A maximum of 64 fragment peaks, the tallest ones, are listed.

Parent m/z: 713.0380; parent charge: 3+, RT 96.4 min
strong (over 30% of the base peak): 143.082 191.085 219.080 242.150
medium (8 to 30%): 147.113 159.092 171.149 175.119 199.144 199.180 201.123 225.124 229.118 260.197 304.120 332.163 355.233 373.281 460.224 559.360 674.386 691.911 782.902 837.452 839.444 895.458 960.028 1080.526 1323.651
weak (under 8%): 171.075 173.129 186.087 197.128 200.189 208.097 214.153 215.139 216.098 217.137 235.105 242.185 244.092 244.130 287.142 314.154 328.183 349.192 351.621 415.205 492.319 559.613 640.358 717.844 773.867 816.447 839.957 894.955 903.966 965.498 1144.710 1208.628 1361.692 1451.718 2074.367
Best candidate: SMLQLLQDKDQYDWLLK
Confidence: confident
Mods: none
Molecular formula: C97H153N23O29S
Calculated monoisotopic mass: 2136.0925 Da
Share of listed intensity explained: 61%
Bond coverage: 15 of 16
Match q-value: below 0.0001
Order not fixed by the main ion series: S1-M2
Fragment annotation:
y1: 147.113
immonium W: 159.092
a2: 191.085
int(LQ-CO): 214.153
int(QD-CO): 216.098
b2: 219.080
int(LQ): 242.150
y2-H2O: 242.185
int(QD): 244.092
int(DK): 244.130
y2: 260.197
b3-H2O: 314.154
b3: 332.163
int(LQL): 355.233
y3: 373.281
b4: 460.224
y4: 559.360
y5: 674.386
y11-NH3^2+: 717.844
y12^2+: 782.902
y6: 837.452
y13^2+: 839.444
y14-NH3^2+: 894.955
y15^2+: 960.028
y7: 965.498
y8: 1080.526
y9: 1208.628
y10: 1323.651
y11: 1451.718

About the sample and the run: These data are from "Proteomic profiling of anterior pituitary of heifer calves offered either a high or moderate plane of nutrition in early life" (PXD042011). The origin of the sample is Bos taurus. The study asks how an enhanced plane of nutrition in early life affects the anterior pituitary proteome of heifer calves. Calves were fed a high or moderate plane of nutrition from 3 to 21 weeks of age. Anterior pituitary tissue was then harvested for label-free proteomics. Conditions of this sample: material: anterior pituitary; time: 21 weeks of age. The peptides come from proteins digested with trypsin. Run on Q Exactive HF, fragmented with HCD.